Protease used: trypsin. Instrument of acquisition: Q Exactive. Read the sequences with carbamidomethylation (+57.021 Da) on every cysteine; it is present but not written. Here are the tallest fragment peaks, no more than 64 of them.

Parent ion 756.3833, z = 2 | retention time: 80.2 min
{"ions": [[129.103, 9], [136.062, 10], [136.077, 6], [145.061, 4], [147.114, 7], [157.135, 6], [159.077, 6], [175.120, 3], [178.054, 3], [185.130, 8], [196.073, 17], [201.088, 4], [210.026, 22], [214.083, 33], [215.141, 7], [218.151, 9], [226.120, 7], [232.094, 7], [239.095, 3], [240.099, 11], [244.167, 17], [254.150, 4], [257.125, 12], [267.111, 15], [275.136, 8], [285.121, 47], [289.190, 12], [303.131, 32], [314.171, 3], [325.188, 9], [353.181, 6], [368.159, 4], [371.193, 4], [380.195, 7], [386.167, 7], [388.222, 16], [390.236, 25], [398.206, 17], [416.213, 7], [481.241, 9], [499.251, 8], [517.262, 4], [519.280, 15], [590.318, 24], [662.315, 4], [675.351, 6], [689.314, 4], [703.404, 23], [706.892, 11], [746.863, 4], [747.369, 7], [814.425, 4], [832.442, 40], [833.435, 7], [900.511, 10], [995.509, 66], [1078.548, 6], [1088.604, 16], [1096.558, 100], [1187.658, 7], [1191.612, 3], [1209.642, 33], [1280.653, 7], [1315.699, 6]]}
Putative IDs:
- GSSALTYELAETAAK (confidence 99%)
Modified residues: none | Formula: C65H106N16O25 | Error: +0.4 ppm | Bond coverage: 13 of 14 | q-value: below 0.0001 | Observed mass: 1510.752 Da
Annotation: y1-H2O = 129.103; Imm-Y = 136.077; b2 = 145.061; y1 = 147.114; int AL-CO = 157.135; int SA = 159.077; int AL = 185.130; int AE = 201.088; b3-H2O = 214.083; int LT = 215.141; y2 = 218.151; b3 = 232.094; a4 = 275.136; b4-H2O = 285.121; y3 = 289.190; b4 = 303.131; int ELA = 314.171; a5 = 388.222; y4 = 390.236; b5-H2O = 398.206; b5 = 416.213; b6-H2O = 499.251; b6 = 517.262; y5 = 519.280; y6 = 590.318; b7-H2O = 662.315; y13-H2O 2+ = 675.351; y7 = 703.404; y8-H2O = 814.425; y8 = 832.442; y9 = 995.509; y10-H2O = 1078.548; y10 = 1096.558; y11 = 1209.642